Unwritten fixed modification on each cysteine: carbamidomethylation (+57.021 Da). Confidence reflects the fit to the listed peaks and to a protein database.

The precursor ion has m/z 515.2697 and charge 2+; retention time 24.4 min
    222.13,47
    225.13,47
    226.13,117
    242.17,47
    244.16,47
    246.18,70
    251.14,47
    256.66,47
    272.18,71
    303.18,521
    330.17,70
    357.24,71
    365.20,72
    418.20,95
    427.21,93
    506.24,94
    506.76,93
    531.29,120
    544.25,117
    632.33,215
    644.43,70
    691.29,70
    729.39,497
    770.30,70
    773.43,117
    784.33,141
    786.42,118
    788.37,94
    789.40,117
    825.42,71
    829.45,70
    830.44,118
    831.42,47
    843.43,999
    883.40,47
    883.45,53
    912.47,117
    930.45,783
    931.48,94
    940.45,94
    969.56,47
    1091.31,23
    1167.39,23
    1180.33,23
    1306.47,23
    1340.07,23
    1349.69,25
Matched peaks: 303.18 y2 | 418.20 y3 | 531.29 y4 | 632.33 y5 | 729.39 y6 | 365.20 y6++ | 786.42 y7 | 843.43 y8 | 930.45 y9 | 825.42 y8-H2O | 506.76 prec-NH3++
Candidate sequences: {"VSGGPTLDQR": "99%"}
Elemental formula: C42H72N14O16 | Calculated monoisotopic mass: 1028.5251 Da | Error: -0.2 ppm | Bond coverage: 8 of 9

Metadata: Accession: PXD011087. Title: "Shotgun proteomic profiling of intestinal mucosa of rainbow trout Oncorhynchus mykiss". Organism of origin: Oncorhynchus mykiss. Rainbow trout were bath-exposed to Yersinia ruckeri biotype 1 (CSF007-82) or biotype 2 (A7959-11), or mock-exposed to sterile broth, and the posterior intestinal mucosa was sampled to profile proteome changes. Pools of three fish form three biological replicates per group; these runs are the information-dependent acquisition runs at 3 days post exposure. Experimental condition: material: posterior intestinal mucosa; treatment: Yersinia ruckeri biotype 2 (A7959-11) bath exposure; time: 3 days post exposure; extract: FASP tryptic digest. The digest was prepared with trypsin. Source instrument: TripleTOF 5600.